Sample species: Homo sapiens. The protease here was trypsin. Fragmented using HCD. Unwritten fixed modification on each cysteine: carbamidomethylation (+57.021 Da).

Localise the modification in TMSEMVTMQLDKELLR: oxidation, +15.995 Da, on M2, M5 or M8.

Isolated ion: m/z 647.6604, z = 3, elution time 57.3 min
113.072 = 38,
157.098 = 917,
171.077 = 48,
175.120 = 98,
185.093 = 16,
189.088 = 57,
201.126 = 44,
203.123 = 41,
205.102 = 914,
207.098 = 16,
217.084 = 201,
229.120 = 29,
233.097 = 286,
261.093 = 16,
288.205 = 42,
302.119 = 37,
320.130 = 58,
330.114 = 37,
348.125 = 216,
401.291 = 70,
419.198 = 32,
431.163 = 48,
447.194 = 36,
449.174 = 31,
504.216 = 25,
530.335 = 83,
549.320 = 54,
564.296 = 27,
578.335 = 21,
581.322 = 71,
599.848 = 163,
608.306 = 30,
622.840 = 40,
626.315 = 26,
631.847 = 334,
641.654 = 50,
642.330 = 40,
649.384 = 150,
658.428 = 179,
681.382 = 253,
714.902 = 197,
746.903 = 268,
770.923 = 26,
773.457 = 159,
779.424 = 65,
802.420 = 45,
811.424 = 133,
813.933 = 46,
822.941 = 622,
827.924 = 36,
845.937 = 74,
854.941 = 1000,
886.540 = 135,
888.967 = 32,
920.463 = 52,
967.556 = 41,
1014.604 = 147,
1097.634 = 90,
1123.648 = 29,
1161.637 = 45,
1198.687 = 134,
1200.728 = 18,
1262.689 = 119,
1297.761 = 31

On the basis of y_10(2+) at 631.847, y_11(2+) at 681.382 and y_10 at 1262.689, the site that fits is M8, not M5. A modification at M8 accounts for b_2 at 233.097, y_10(2+) at 631.847 and y_14(2+) at 854.941, whereas one at M2 does not. M8 carries the modification: TMSEMVTM[Oxidation]QLDKELLR.

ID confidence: high
What each peak is:
| m/z | ion |
|---|---|
| 175.120 | y_1 |
| 189.088 | internal SE-CO |
| 201.126 | internal VT |
| 205.102 | a_2 |
| 217.084 | internal SE |
| 229.120 | internal LD |
| 233.097 | b_2 |
| 261.093 | internal EM |
| 288.205 | y_2 |
| 302.119 | b_3-H2O |
| 320.130 | b_3 |
| 330.114 | internal MSE-H2O |
| 348.125 | internal MSE |
| 401.291 | y_3 |
| 431.163 | b_4-H2O |
| 447.194 | internal SEMV |
| 449.174 | b_4 |
| 504.216 | internal M[Oxidation]QLD |
| 530.335 | y_4 |
| 549.320 | y_9-CH4SO(2+) |
| 581.322 | y_9(2+) |
| 599.848 | y_10-CH4SO(2+) |
| 622.840 | y_10-H2O(2+) |
| 631.847 | y_10(2+) |
| 641.654 | precursor-H2O(3+) |
| 649.384 | y_11-CH4SO(2+) |
| 658.428 | y_5 |
| 681.382 | y_11(2+) |
| 714.902 | y_12-CH4SO(2+) |
| 746.903 | y_12(2+) |
| 773.457 | y_6 |
| 779.424 | y_13-CH4SO(2+) |
| 802.420 | y_13-H2O(2+) |
| 811.424 | y_13(2+) |
| 822.941 | y_14-CH4SO(2+) |
| 845.937 | y_14-H2O(2+) |
| 854.941 | y_14(2+) |
| 886.540 | y_7 |
| 920.463 | y_15(2+) |
| 1014.604 | y_8 |
| 1097.634 | y_9-CH4SO |
| 1161.637 | y_9 |
| 1198.687 | y_10-CH4SO |
| 1262.689 | y_10 |
| 1297.761 | y_11-CH4SO |